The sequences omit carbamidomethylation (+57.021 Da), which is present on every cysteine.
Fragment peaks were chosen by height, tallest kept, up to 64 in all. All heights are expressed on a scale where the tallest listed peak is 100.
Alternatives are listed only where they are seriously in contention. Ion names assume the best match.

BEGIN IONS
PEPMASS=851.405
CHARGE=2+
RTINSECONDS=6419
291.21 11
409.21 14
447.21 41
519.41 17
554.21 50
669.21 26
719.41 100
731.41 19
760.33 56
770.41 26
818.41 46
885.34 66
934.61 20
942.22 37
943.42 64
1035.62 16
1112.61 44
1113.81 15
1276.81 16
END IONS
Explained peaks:
- 885.34: y7
- 760.33: b7
- 554.21: y4
- 1112.61: y10
- 942.22: y8
- 669.21: y5
- 770.41: y6
- 1113.81: y10 M+1
- 409.21: b4-H2O
Rank 1: LELAYAVGDTDTYDR (probable, 90%)
Modified residues: none | Formula: C74H112N18O28 | Share of listed intensity explained: 49% | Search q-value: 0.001 | Source protein: Alginate export domain-containing protein (dsmv_2857, S7TKU0) | Position in protein: 268-282 | Organism: Desulfococcus multivorans | Order taken from the database: L1-Y5, A6-V7, T12-R15

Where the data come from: The material is from Desulfococcus multivorans DSM 2059. Sample conditions: strain: 1be1 (DSM 2059); material: cells; extract: whole-cell lysate, tryptic digest (soluble proteins, shotgun). The protein sample was treated with trypsin for digestion. Spectra were acquired on Bruker Daltonics amaZon series. Expect fragment mass errors of up to 0.5 m/z.